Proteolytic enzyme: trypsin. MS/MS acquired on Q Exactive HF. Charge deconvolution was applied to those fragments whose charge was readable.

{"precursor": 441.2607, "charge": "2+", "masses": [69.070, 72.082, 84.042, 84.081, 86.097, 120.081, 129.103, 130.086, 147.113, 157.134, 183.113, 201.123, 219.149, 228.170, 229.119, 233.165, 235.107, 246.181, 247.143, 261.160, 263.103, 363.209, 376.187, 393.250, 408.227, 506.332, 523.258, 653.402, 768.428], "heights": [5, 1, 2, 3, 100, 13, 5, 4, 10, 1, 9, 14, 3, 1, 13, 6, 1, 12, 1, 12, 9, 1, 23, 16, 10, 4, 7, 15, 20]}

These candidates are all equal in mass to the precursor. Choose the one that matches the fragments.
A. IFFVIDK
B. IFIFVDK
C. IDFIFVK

C
Count of matched b and y ions: 4 for A, 3 for B and 8 for C.

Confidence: confident, 99%
Peak annotations:
147.113,y1
246.181,y2
393.250,y3
506.332,y4
653.402,y5
768.428,y6
229.119,b2
376.187,b3
129.103,y1-H2O
130.086,y1-NH3
228.170,y2-H2O
201.123,a2
219.149,internal FV-CO
233.165,internal FI-CO
235.107,internal DF-CO
247.143,internal FV
261.160,internal FI
263.103,internal DF
408.227,internal FIF
523.258,internal DFIF
72.082,V immonium
84.081,K-NH3 immonium
86.097,L/I immonium
120.081,F immonium